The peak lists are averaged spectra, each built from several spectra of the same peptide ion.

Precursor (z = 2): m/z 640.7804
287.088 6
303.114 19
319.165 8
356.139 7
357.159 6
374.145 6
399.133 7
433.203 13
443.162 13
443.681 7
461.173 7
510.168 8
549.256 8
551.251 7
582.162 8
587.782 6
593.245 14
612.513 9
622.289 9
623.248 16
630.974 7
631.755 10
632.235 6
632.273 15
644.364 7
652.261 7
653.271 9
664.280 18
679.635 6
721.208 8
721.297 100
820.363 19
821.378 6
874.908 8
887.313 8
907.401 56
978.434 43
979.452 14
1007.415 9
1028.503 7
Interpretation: NGMASVGAN[Deamidated]DTSR
Estimated probability: 99%
Explained intensity: 61%
Order taken from the database: N1-M3, N9-R13
Fragment annotation:
593.245	y5
664.280	y6
721.297	y7
820.363	y8
907.401	y9
978.434	y10
303.114	b3
374.145	b4
461.173	b5
356.139	b4-18
443.162	b5-18
631.755	precursor-18^2+
821.378	y8 isotope
979.452	y10 isotope

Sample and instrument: Sample organism: Zea mays. The experiment used CID for fragmentation.